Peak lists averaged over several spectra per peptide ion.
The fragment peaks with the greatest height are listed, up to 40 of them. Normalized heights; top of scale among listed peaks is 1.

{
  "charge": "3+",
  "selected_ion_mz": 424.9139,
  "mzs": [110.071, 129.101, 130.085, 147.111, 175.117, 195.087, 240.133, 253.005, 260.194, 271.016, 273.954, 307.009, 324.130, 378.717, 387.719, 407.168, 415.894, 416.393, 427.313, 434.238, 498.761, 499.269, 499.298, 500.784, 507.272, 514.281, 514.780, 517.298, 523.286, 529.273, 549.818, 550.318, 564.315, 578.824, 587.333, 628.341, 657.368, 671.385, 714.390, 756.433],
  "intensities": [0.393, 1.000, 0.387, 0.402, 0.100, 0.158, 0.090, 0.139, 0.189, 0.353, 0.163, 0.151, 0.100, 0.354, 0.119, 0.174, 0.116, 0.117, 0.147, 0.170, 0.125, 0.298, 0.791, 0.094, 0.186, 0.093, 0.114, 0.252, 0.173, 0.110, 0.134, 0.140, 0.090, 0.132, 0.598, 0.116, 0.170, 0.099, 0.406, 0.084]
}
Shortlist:
* VKRDEKEQIK, probability 0.99
Molecular formula: C54H97N17O18; Theoretical neutral mass: 1271.7197 Da; Matched intensity: 60%; Cleavages seen: 7 of 9; Protein match: Keratin, type II cuticular Hb2 (KRT82, Q9NSB4); Position in protein: 116-125; Taxon: Homo sapiens; Order not fixed by the main ion series: R3-D4, E7-Q8
Ions assigned:
129.10 → y1-H2O
499.30 → b4
587.33 → y9^2
147.11 → y1
130.09 → y1-NH3
378.72 → b6^2
517.30 → y4
260.19 → y2
507.27 → b8^2
523.29 → y8^2
434.24 → b7-H2O^2
578.82 → y9-NH3^2
498.76 → b8-NH3^2
387.72 → y6^2
628.34 → b5
514.78 → y8-NH3^2
529.27 → internal KRDE
514.28 → y8-H2O^2
756.43 → b6

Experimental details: In terms of species, the sample is from Homo sapiens. Which fragmentation method? HCD.